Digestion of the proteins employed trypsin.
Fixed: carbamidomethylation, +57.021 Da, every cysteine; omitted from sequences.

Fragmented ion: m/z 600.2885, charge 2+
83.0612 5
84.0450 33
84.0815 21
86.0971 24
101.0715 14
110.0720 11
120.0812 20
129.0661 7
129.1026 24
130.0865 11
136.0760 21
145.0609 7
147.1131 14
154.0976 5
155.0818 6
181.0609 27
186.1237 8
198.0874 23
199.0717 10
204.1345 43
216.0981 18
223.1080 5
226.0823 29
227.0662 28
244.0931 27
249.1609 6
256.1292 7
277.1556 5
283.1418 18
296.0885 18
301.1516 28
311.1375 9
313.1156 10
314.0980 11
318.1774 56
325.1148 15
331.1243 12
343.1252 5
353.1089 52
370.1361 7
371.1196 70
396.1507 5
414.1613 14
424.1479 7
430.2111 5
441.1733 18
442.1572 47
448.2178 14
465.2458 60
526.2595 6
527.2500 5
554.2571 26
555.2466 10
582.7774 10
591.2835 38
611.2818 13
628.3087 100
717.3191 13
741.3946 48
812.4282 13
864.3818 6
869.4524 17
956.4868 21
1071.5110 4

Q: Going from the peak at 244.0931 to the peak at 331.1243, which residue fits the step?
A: Delta = 87.0312; match: serine (S) (residue mass 87.0320).

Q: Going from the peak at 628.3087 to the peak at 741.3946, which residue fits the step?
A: The difference is 113.0859, which corresponds to leucine or isoleucine (L/I), residue mass 113.0841.

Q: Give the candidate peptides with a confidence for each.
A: QDSGAIYFNGK (99%)

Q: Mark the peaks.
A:
mz,ion
84.0450,Q-NH3 immonium
84.0815,K-NH3 immonium
86.0971,L/I immonium
101.0715,a1
120.0812,F immonium
129.0661,internal GA
129.1026,y1-H2O
130.0865,y1-NH3
136.0760,Y immonium
145.0609,internal SG
147.1131,y1
186.1237,y2-H2O
204.1345,y2
216.0981,a2
226.0823,b2-H2O
227.0662,b2-NH3
244.0931,b2
249.1609,internal IY-CO
277.1556,internal IY
283.1418,internal YF-CO
301.1516,y3-NH3
311.1375,internal YF
313.1156,b3-H2O
314.0980,b3-NH3
318.1774,y3
331.1243,b3
370.1361,b4-H2O
371.1196,b4-NH3
441.1733,b5-H2O
442.1572,b5-NH3
448.2178,y4-NH3
465.2458,y4
527.2500,y10-H2O++
554.2571,b6-H2O
555.2466,b6-NH3
591.2835,parent-H2O++
611.2818,y5-NH3
628.3087,y5
717.3191,b7-H2O
741.3946,y6
812.4282,y7
864.3818,b8-H2O
869.4524,y8
956.4868,y9
1071.5110,y10

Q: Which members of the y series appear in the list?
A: y1, y2, y3, y4, y5, y6, y7, y8, y9 and y10.

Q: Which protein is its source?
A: Dipeptide transport system ATP-binding protein (dppF, A0A238GU56, Helicobacter pylori), residues 65 to 75 (not unique: other genes encoding it, 14).

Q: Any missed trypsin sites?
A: None present.